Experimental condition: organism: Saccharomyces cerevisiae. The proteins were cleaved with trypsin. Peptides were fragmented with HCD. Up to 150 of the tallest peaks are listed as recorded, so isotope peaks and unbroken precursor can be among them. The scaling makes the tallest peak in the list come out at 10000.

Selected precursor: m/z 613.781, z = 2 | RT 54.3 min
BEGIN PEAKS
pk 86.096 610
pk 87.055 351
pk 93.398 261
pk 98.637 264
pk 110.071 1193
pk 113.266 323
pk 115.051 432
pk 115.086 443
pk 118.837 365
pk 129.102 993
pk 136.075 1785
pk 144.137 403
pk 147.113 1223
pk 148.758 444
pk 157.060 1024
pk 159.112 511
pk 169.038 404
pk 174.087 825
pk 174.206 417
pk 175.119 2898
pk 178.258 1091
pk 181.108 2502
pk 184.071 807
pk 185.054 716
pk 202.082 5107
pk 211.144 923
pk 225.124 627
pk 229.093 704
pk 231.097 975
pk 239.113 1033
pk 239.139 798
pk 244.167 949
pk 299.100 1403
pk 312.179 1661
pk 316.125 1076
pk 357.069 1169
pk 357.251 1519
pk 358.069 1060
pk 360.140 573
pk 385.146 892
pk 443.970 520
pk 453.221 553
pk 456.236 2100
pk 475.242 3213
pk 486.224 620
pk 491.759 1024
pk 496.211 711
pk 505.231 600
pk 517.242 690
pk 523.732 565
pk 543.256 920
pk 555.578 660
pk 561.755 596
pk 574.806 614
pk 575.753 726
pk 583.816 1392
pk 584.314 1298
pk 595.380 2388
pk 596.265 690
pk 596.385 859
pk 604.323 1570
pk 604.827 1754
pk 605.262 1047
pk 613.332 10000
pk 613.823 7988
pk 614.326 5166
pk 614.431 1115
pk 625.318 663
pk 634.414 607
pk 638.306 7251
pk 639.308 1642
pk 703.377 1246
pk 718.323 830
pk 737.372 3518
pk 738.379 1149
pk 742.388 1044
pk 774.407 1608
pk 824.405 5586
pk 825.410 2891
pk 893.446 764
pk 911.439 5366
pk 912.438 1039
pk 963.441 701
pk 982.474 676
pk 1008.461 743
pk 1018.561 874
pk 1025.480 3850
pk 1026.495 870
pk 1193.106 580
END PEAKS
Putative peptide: SNNSSVYYHR
ID confidence: 0.99
Calculated monoisotopic mass: 1225.5476 Da | Intensity explained: 43% | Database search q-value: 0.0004 | Precursor neutral mass: 1225.547 Da | Termini: one end was not made by the enzyme
Fragment assignments:
87.055 → immonium N
110.071 → immonium H
136.075 → immonium Y
174.087 → a(2)+
175.119 → y(1)+
184.071 → b(2)-H2O+
185.054 → b(2)-NH3+
202.082 → b(2)+
229.093 → int NN
299.100 → b(3)-NH3+
312.179 → y(2)+
316.125 → b(3)+
385.146 → b(4)-H2O+
475.242 → y(3)+
561.755 → y(9)-NH3++
605.262 → precursor-NH3++
638.306 → y(4)+
639.308 → y(4)+ 13C
737.372 → y(5)+
738.379 → y(5)+ 13C
824.405 → y(6)+
825.410 → y(6)+ 13C
911.439 → y(7)+
912.438 → y(7)+ 13C
1008.461 → y(8)-NH3+
1025.480 → y(8)+